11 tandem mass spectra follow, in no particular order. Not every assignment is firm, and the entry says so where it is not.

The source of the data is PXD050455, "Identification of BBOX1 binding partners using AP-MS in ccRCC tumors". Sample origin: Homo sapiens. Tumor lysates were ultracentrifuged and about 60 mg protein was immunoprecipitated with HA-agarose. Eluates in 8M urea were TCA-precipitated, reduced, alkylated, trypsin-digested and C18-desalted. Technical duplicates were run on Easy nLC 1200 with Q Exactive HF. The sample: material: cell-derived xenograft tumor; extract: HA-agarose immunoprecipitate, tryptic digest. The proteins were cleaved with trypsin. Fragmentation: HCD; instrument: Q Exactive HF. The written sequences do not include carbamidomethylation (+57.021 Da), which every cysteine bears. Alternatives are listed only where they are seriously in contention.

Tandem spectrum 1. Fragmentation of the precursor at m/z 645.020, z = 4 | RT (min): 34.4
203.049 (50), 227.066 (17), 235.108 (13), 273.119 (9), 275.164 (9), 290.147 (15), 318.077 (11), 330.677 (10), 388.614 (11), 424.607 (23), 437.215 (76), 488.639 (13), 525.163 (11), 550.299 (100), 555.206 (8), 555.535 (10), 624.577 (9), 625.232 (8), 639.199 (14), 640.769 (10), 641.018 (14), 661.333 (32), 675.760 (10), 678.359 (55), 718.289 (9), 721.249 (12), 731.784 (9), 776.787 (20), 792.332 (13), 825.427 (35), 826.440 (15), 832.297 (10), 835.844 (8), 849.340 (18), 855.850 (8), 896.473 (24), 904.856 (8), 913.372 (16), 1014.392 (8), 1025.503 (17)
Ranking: {"CDFT[+79.9663]EDQTAEFKEAFQLFDR": 0.45, "CDFTEDQT[+79.9663]AEFKEAFQLFDR": 0.35}
Localization is not certain.
Neutral mass: 2576.051 Da
Fragment ions for the first candidate: 273.119 y2-17 | 290.147 y2 | 330.677 y5-18^2+ | 437.215 y3 | 550.299 y4 | 640.769 precursor-17^4+ | 641.018 precursor-17^4+ 13C | 661.333 y5-17 | 678.359 y5 | 776.787 b12^2+ | 825.427 y6 | 832.297 b13-18^2+ | 896.473 y7 | 1014.392 b16^2+ | 1025.503 y8

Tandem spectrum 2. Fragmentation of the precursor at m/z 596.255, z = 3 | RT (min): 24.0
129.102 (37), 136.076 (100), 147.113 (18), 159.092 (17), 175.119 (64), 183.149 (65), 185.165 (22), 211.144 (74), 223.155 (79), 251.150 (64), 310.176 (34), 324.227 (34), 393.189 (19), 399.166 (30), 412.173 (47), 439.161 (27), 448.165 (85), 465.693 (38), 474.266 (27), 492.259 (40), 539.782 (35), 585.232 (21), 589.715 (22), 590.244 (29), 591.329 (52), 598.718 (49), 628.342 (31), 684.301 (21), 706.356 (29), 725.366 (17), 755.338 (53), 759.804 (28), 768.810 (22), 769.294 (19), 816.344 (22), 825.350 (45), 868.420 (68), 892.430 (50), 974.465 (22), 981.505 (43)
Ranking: {"HLEGAYADWDVVMSR with a calcium ion in place of two protons (+37.947 Da) (unlocalised)": 0.90}
Neutral mass: 1785.743 Da
Fragment ions: 136.076 Y immonium | 159.092 W immonium | 175.119 y1 | 223.155 a2 | 251.150 b2 | 393.189 y3 | 439.161 b8-18^2+ | 448.165 b8^2+ | 492.259 y4 | 589.715 b10-18^2+ | 591.329 y5 | 598.718 b10^2+ | 706.356 y6 | 759.804 y13-18^2+ | 768.810 y13^2+ | 816.344 y14-18^2+ | 825.350 y14^2+ | 892.430 y7

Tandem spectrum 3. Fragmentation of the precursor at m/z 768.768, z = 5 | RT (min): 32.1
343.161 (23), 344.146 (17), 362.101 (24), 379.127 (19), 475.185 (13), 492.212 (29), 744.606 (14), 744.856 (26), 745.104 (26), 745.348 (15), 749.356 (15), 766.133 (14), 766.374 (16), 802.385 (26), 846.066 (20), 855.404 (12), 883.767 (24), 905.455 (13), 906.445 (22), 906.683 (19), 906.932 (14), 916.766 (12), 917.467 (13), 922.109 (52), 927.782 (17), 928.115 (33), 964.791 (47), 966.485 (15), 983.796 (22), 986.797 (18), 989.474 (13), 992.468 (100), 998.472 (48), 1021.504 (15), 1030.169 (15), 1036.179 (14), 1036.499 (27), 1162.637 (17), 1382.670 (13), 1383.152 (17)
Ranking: {"SIDDLEEKVAHAKEENLSMHQMLDQTLLELNN[+0.9840]M": 0.30, "SIDDLEEKVAHAKEENLSMHQMLDQTLLELN[+0.9840]NM": 0.15}
Localization is not certain.
Neutral mass: 3838.804 Da
Fragment ions for the first candidate: 343.161 internal LNN[+0.9840] | 344.146 internal IDD | 362.101 y3-17 | 379.127 y3 | 475.185 y4-17 | 492.212 y4 | 802.385 b21^3+ | 846.066 b22^3+ | 883.767 b23^3+ | 922.109 b24^3+ | 964.791 b25^3+ | 998.472 b26^3+ | 1036.179 b27^3+ | 1382.670 b24^2+

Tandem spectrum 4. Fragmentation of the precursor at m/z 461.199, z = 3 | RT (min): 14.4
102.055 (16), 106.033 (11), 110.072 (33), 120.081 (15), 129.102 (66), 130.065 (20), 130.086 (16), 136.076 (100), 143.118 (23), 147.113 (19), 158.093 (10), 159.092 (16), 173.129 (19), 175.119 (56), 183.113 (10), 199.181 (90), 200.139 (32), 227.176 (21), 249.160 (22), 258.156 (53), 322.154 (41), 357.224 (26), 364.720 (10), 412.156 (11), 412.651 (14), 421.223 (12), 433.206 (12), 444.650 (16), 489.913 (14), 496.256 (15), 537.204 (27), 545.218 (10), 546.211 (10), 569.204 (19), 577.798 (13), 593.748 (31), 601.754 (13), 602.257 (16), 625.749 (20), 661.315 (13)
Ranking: {"ILYSQCGDVM[+15.9949]R and an aluminium ion in place of three protons (+23.958 Da), position not fixed by the fragments": 0.35}
Neutral mass: 1380.575 Da
Fragment ions: 136.076 Y immonium | 158.093 y1-17 | 175.119 y1 | 199.181 a2 | 227.176 b2 | 258.156 y2-64 | 322.154 y2 | 357.224 y3-64 | 421.223 y3 | 444.650 y7-17^2+ | 569.204 y9-18^2+ | 625.749 y10-18^2+

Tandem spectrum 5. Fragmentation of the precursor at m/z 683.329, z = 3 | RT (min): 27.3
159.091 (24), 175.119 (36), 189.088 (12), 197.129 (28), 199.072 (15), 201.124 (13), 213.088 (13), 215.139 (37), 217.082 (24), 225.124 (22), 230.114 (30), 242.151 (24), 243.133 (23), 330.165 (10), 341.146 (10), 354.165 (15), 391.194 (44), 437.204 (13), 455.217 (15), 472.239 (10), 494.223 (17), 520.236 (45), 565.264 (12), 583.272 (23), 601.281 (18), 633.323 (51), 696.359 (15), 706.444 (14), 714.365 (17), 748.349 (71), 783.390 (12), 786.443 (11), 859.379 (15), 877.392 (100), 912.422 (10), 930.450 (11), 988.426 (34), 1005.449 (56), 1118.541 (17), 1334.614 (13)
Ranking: {"ELE[+14.0157]SQISELQEDLESER": 0.70}
Neutral mass: 2046.965 Da
Fragment ions: 175.119 y1 | 189.088 internal SE-28 | 199.072 internal SE-18 | 201.124 internal IS | 215.139 a2 | 217.082 internal SE | 225.124 b2-18 | 242.151 internal QI | 243.133 b2 | 330.165 internal ISE | 391.194 y3 | 455.217 b4-18 | 472.239 internal LE[+14.0157]SQ | 494.223 y8-18^2+ | 520.236 y4 | 583.272 b5-18 | 601.281 b5 | 633.323 y5 | 696.359 b6-18 | 714.365 b6 | 748.349 y6 | 783.390 b7-18 | 859.379 y7-18 | 877.392 y7 | 912.422 b8-18 | 930.450 b8 | 988.426 y8-17 | 1005.449 y8 | 1118.541 y9 | 1334.614 y11

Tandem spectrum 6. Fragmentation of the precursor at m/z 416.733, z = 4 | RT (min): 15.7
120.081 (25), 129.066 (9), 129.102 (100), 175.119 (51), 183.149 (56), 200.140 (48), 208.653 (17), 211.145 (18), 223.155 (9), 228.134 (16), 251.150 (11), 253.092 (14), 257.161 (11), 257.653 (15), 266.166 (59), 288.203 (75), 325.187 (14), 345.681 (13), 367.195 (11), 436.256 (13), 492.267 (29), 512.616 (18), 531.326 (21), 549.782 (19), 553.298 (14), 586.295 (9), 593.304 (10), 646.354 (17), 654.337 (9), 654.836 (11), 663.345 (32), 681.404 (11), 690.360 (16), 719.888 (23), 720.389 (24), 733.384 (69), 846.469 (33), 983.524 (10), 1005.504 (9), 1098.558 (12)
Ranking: unknown
Neutral mass: 1662.903 Da

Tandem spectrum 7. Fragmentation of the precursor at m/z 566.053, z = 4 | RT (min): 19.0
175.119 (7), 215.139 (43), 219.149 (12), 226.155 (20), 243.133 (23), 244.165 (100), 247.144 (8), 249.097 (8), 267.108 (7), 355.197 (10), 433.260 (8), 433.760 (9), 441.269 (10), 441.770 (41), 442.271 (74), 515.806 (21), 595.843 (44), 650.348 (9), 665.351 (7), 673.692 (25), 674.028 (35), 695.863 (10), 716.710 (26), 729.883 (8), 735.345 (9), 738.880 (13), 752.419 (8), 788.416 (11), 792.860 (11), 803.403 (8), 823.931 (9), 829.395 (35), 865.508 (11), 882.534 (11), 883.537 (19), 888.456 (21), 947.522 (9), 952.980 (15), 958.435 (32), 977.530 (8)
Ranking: {"IEAQNRPFDAK[+14.0157]TSVFVAEPK": 0.25, "IEAQNRPFD[+14.0157]AKTSVFVAEPK": 0.10}
Localization is not certain.
Neutral mass: 2260.183 Da
Fragment ions for the first candidate: 215.139 a2 | 226.155 y2-18 | 243.133 b2 | 244.165 y2 | 355.197 y3-18 | 595.843 y11^2+ | 673.692 y18^3+ | 674.028 y18^3+ 13C | 716.710 y19^3+ | 977.530 y9

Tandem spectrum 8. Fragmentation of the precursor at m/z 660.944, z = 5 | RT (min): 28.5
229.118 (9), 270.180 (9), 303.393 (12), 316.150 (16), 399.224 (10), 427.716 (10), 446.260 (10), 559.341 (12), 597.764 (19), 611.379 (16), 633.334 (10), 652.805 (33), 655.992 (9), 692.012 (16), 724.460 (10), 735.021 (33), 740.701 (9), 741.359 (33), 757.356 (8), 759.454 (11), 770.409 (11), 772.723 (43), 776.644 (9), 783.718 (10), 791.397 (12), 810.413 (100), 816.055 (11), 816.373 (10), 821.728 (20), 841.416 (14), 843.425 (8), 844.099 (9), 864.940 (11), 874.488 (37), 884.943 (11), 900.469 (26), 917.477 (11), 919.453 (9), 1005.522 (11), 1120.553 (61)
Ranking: {"LVGILDILDEENRLPQPSDQHFTSAVHQK selected as M+1": 0.40, "LVGILDILDEEN[+0.9840]RLPQPSDQHFTSAVHQK": 0.35, "LVGILDILDEENRLPQ[+0.9840]PSDQHFTSAVHQK": 0.10}
Neutral mass: 3299.684 Da (M+1 peak)
Fragment ions for the first candidate: 270.180 b3 | 611.379 b6 | 724.460 b7 | 741.359 y13^2+ | 770.409 y7 | 821.728 y21^3+ | 844.099 b22^3+ | 900.469 y8-17 | 917.477 y8

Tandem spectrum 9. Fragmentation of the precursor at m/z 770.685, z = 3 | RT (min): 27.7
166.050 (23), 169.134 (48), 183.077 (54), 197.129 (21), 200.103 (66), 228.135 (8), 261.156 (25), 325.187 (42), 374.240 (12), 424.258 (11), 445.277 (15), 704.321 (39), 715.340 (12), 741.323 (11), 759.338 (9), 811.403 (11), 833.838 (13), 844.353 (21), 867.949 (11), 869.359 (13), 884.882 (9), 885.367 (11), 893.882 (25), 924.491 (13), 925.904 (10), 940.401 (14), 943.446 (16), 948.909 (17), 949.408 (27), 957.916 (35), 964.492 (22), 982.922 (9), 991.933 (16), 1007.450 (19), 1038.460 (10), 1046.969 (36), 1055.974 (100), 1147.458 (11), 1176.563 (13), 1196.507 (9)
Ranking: {"AQPVQVAEGSEPDGFWEALGGK and a calcium ion in place of two protons (+37.947 Da), position not fixed by the fragments": 0.40}
Neutral mass: 2309.033 Da
Fragment ions: 169.134 internal PV-28 | 183.077 b2-17 | 197.129 internal PV | 200.103 b2 | 228.135 internal VQ | 261.156 y3 | 325.187 internal QPV | 374.240 y4 | 424.258 internal PVQV | 445.277 y5 | 704.321 y20^3+ | 844.353 y16^2+ | 884.882 y17-18^2+ | 885.367 y17-17^2+ | 893.882 y17^2+ | 948.909 y18-18^2+ | 949.408 y18-17^2+ | 957.916 y18^2+ | 964.492 y9 | 1007.450 y19^2+ | 1046.969 y20-18^2+ | 1055.974 y20^2+ | 1176.563 y11

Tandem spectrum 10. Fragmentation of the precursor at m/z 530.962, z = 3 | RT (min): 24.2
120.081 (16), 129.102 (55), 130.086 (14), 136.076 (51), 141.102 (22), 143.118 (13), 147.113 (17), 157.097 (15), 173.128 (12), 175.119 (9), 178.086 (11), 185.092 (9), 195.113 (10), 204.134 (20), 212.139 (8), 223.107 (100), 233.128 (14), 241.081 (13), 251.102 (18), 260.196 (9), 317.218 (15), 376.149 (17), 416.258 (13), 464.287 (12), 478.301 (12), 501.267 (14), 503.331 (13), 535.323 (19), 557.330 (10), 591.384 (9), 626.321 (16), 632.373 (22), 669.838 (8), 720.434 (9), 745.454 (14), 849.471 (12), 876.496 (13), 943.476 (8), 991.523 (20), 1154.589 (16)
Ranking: unidentified
Neutral mass: 1589.864 Da

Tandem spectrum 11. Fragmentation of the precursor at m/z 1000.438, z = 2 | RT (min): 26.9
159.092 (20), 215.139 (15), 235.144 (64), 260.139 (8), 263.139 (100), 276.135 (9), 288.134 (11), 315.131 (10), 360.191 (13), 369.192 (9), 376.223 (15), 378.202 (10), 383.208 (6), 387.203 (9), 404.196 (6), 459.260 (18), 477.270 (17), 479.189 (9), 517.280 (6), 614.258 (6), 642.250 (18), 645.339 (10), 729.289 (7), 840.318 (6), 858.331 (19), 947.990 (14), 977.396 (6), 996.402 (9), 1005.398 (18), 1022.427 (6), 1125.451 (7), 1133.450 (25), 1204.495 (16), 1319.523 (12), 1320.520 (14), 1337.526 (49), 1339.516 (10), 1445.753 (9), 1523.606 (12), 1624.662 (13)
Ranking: {"VYITWPDEHYSEFQAD": 0.90}
Modifications: none
Calculated monoisotopic mass: 1998.8636 Da
Intensity explained: 73%
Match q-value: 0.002
Neutral mass: 1998.861 Da
Peptide ends: one end was not made by the enzyme
Fragment ions: 159.092 W immonium | 215.139 internal IT | 235.144 a2 | 260.139 internal TW-28 | 263.139 b2 | 276.135 internal FQ | 288.134 internal TW | 315.131 y3-18 | 360.191 internal YIT-18 | 376.223 b3 | 378.202 internal YIT | 459.260 b4-18 | 477.270 b4 | 479.189 internal PDEH | 642.250 internal PDEHY | 645.339 b5-18 | 729.289 internal PDEHYS | 996.402 y8 | 1125.451 y9 | 1319.523 y11-18 | 1320.520 y11-18 13C | 1337.526 y11 | 1523.606 y12 | 1624.662 y13